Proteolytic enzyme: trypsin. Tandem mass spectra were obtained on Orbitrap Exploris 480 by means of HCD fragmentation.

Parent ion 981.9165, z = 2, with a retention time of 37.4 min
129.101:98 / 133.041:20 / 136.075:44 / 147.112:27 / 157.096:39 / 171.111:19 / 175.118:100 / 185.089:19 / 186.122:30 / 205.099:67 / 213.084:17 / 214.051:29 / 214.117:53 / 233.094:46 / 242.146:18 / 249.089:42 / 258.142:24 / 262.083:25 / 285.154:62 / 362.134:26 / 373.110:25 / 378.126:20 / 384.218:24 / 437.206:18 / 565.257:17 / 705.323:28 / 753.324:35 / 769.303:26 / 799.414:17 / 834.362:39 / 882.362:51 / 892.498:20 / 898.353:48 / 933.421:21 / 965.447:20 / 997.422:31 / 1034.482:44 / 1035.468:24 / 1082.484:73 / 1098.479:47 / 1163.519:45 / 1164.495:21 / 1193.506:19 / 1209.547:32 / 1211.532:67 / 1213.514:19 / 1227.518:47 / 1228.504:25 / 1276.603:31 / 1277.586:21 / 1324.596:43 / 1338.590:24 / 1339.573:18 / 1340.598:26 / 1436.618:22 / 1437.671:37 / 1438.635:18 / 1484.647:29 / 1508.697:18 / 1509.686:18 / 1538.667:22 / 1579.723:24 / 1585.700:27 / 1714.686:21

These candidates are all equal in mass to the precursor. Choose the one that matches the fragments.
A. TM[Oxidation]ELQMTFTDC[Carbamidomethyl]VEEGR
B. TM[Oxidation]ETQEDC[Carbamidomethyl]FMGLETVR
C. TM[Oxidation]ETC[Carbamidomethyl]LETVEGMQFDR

C
Count of matched b and y ions: 5 for A, 5 for B and 11 for C.

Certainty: confident
Explained peaks:
133.041,imm. C(cam)
175.118,y1
185.089,b2-CH4SO
249.089,b2
378.126,b3
437.206,y3
565.257,y4
753.324,y6
882.362,y7
1082.484,y9
1193.506,y10-H2O
1211.532,y10
1324.596,y11
1484.647,y12
1585.700,y13